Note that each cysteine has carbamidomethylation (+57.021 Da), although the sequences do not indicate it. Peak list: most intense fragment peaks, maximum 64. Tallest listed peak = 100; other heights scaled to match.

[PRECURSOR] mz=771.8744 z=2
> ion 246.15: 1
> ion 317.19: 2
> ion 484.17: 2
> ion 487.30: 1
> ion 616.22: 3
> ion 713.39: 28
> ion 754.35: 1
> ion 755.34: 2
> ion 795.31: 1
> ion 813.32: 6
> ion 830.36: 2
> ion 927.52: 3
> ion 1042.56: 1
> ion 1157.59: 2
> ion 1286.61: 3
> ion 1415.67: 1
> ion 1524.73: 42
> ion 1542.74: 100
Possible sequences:
  QQEDDK[+86.0368]PEAVAAR (fairly high)
Modifications: hydroxyisobutyrylation on K6; Formula: C63H103N19O26; Share of listed intensity explained: 77%; Cleavages seen: 8 of 12; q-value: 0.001; Species: Mus musculus; Peptide ends: one end was not made by the enzyme; Residues whose order the peaks leave open: P7-E8, A9-V10, A12-R13
Fragment matches:
> ion 246.15: 1 (y2)
> ion 317.19: 2 (y3)
> ion 484.17: 2 (b4-NH3)
> ion 487.30: 1 (y5)
> ion 616.22: 3 (b5)
> ion 713.39: 28 (y7)
> ion 754.35: 1 (unknown)
> ion 755.34: 2 (unknown)
> ion 795.31: 1 (unknown)
> ion 813.32: 6 (b6-NH3)
> ion 830.36: 2 (b6)
> ion 927.52: 3 (y8)
> ion 1042.56: 1 (y9)
> ion 1157.59: 2 (y10)
> ion 1286.61: 3 (y11)
> ion 1415.67: 1 (unknown)
> ion 1524.73: 42 (unknown)
> ion 1542.74: 100 (precursor)

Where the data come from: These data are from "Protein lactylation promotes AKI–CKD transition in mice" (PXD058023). The sample was prepared from Mus musculus. Conditions of this sample: material: kidney. Digestion protease: trypsin. The instrument in this experiment was timsTOF Pro. Fragments with a clear isotope pattern were recalculated as singly charged ions.